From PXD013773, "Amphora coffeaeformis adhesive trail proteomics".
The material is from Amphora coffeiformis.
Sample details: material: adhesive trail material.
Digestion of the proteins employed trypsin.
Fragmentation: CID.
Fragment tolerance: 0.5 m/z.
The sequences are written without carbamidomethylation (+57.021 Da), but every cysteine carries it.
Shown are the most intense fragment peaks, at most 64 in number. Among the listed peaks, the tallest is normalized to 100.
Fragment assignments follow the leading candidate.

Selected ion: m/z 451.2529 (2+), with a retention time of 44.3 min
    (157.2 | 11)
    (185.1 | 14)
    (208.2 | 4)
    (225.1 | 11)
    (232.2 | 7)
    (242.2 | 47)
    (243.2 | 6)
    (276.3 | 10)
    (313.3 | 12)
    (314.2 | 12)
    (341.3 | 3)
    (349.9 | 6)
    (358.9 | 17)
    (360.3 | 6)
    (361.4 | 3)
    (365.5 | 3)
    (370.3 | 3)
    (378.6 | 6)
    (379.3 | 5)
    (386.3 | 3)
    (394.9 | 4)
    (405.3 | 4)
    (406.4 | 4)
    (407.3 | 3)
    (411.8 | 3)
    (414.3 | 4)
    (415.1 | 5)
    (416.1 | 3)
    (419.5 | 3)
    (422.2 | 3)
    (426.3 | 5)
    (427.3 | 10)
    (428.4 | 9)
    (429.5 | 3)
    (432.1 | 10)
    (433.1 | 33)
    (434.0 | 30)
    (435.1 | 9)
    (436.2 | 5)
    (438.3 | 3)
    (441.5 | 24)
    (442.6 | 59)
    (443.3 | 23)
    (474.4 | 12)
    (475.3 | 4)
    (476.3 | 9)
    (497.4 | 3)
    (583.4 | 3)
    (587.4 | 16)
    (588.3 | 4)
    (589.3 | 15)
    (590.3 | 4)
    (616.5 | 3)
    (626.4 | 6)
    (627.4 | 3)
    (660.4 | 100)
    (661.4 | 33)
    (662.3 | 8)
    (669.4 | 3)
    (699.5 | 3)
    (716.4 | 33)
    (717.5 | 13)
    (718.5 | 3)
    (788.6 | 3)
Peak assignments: y2 at 276.3; y4 at 476.3; y5 at 589.3; b2 at 185.1; b3 at 313.3; b4 at 426.3; b6 at 626.4; y6-18 at 699.5; a2 at 157.2; precursor-18^2 at 442.6; y5 M+1 at 590.3; b6 M+1 at 627.4
Top hit: IAQLEAEK
Probability correct: 0.95
Modified residues: none
Error: -0.4 ppm
Measured neutral mass: 900.491 Da